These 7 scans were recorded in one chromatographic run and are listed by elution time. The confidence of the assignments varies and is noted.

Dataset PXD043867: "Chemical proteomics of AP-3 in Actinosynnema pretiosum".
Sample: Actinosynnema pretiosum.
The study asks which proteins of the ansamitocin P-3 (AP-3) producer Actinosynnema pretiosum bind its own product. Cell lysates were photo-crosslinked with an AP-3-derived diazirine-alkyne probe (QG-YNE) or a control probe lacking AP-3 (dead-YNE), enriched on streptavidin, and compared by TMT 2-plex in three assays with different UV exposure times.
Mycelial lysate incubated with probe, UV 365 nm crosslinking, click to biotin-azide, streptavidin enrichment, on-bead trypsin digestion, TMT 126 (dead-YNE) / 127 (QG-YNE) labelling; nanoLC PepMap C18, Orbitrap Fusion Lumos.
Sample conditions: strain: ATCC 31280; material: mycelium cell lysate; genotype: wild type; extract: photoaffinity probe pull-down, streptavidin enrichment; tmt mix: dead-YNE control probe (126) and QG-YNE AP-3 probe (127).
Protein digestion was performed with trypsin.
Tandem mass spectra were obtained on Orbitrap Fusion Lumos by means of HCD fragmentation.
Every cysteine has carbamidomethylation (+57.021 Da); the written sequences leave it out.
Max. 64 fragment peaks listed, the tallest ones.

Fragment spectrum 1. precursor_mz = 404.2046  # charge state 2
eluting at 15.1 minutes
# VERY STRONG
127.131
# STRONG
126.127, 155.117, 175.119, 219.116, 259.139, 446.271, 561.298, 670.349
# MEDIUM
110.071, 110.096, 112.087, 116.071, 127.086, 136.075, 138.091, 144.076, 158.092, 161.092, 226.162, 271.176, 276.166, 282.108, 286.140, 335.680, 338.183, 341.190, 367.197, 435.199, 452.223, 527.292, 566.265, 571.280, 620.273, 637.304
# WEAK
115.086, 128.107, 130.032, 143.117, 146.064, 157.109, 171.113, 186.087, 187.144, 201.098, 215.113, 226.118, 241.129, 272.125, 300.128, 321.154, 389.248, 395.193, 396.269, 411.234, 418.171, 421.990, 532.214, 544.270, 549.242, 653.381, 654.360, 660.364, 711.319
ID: M[+15.9949]VDGITR
Assignment confidence: very high, 98%
Competing matches: none
Modified residues: oxidation on M1
Theoretical neutral mass: 806.3956 Da
Labelled peaks: 112.087 = immonium R-17, 157.109 = y_1-18, 158.092 = y_1-17, 175.119 = y_1, 219.116 = a_2, 259.139 = y_2-17, 272.125 = int. VDG, 276.166 = y_2, 286.140 = int. DGI, 389.248 = y_3, 446.271 = y_4, 544.270 = y_5-17, 561.298 = y_5, 660.364 = y_6

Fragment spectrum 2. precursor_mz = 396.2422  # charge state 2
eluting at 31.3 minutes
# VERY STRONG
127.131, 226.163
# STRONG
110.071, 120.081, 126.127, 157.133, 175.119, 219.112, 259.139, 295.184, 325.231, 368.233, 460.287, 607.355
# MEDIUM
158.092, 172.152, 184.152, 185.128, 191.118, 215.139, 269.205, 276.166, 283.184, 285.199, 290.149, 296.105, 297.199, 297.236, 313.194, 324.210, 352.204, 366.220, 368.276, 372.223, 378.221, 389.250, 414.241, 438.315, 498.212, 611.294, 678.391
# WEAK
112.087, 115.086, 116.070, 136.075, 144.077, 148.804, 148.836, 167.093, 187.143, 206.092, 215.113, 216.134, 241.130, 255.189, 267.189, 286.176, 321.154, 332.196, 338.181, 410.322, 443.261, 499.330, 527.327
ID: LAFATLR
Assignment confidence: moderate, 75%
Competing matches: none
Labelled peaks: 112.087 = immonium R-17, 120.081 = immonium F, 157.133 = a_2, 158.092 = y_1-17, 175.119 = y_1, 185.128 = b_2, 286.176 = int. ATL, 290.149 = int. AFA, 332.196 = b_3, 372.223 = y_3-17, 389.250 = y_3, 443.261 = y_4-17, 460.287 = y_4, 607.355 = y_5, 678.391 = y_6

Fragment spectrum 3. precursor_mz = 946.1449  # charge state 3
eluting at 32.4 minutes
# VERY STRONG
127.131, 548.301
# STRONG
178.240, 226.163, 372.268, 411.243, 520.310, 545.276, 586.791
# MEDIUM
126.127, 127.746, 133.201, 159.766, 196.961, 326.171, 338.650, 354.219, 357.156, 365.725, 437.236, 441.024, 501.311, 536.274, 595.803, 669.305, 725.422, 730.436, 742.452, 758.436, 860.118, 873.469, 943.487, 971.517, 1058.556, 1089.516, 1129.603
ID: unassigned

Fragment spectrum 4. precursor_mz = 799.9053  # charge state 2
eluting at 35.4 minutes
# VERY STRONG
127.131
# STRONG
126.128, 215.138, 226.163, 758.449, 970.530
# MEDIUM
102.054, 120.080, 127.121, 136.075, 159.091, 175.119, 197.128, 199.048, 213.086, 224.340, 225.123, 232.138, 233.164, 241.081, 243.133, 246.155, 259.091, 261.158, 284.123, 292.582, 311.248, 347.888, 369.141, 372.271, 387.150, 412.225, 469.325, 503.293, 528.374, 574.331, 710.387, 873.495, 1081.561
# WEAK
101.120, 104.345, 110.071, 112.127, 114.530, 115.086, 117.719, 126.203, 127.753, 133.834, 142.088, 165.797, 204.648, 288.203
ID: EIEEQPDALANTLR
Assignment confidence: high, 95%
Competing matches: none
Modified residues: none
Theoretical neutral mass: 1597.7948 Da
Labelled peaks: 102.054 = a_1, 175.119 = y_1, 215.138 = a_2, 225.123 = b_2-18, 243.133 = b_2, 284.123 = int. PDA, 288.203 = y_2, 369.141 = int. EEQ-18, 387.150 = int. EEQ, 503.293 = y_4, 574.331 = y_5, 758.449 = y_7, 970.530 = y_9, 1081.561 = y_10-17

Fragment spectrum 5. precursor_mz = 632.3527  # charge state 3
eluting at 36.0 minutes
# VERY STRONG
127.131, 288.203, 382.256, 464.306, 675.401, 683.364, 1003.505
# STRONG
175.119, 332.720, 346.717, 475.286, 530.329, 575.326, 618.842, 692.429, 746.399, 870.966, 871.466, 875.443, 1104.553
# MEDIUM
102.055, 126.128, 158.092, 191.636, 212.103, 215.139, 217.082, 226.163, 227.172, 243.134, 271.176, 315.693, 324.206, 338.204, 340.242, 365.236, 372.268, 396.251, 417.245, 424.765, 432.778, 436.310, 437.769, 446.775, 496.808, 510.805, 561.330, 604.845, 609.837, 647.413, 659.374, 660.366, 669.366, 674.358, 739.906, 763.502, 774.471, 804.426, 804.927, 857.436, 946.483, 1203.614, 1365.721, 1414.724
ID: no reliable match

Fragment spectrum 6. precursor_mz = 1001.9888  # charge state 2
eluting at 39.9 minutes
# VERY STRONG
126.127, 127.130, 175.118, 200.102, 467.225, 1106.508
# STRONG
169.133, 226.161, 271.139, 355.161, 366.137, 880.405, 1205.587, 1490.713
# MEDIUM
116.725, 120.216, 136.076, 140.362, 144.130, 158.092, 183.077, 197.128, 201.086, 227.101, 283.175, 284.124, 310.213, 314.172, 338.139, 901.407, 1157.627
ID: AQAELGVEVPEGAVADYER
Assignment confidence: high, 90%
Competing matches: none
Modified residues: none
Theoretical neutral mass: 2001.9643 Da
Labelled peaks: 136.076 = immonium Y, 158.092 = y_1-17, 169.133 = int. VP-28, 175.118 = y_1, 183.077 = b_2-17, 197.128 = int. VP, 200.102 = b_2, 201.086 = int. AE, 227.101 = int. PE, 271.139 = b_3, 284.124 = int. PEG, 314.172 = int. AEL, 355.161 = int. PEGA, 467.225 = y_3, 880.405 = y_8, 1106.508 = y_10, 1205.587 = y_11, 1490.713 = y_14

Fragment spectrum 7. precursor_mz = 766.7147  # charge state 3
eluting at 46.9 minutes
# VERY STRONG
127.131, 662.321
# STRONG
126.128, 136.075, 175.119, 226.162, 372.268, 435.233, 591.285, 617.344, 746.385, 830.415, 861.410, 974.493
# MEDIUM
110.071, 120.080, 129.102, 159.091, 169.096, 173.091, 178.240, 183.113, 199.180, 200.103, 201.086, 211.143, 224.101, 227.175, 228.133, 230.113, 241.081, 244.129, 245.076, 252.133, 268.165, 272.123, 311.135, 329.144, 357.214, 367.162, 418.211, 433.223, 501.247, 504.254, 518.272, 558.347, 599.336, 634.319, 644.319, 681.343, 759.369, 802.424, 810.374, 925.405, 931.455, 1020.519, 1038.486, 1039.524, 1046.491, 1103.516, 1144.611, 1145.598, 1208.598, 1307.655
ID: ILTAAEAQEYGIIDEVM[+15.9949]PYR
Assignment confidence: high, 90%
Competing matches: none
Modified residues: oxidation on M17
Theoretical neutral mass: 2297.1249 Da
Labelled peaks: 136.075 = immonium Y, 175.119 = y_1, 199.180 = a_2, 227.175 = b_2, 418.211 = y_3-17, 435.233 = y_3, 518.272 = y_4-64, 599.336 = b_6, 681.343 = y_5, 746.385 = y_6-64, 810.374 = y_6, 861.410 = y_7-64, 925.405 = y_7, 974.493 = y_8-64, 1038.486 = y_8, 1208.598 = y_10, 1307.655 = y_11-64